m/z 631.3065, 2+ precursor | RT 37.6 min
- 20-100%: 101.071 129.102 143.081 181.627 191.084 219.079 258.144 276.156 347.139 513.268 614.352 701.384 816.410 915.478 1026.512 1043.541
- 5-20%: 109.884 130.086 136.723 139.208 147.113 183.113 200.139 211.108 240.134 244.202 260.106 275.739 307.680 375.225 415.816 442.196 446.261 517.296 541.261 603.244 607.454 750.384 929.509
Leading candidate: SMQVDSPAAVEK
Reliability: 0.99
Alternative assignments: none
Chemical formula: C52H88N14O20S
Precursor mass error: -2.8 ppm
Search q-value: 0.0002
Cleavage: one end was not made by the enzyme
Residues the ladder does not order: S1-M2
Peak labels:
101.07: Q immonium
129.10: y1-H2O
130.09: y1-NH3
143.08: internal AA
147.11: y1
191.08: a2
219.08: b2
240.13: internal PAA
258.14: y2-H2O
260.11: internal MQ
276.16: y2
307.68: y6²⁺
347.14: b3
375.23: y3
446.26: y4
513.27: y10-H2O²⁺
517.30: y5
614.35: y6
701.38: y7
816.41: y8
915.48: y9
1026.51: y10-NH3
1043.54: y10

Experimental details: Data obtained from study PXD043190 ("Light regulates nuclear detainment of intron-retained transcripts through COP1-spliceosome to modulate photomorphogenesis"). Sample organism: Arabidopsis thaliana. Sample conditions: genotype: DCS2 overexpression (YFP tag); treatment: immunoprecipitation bait DCS2 (YFP tag). Enzymatic digestion was performed using trypsin. Recorded with HCD fragmentation (instrument: Orbitrap Fusion).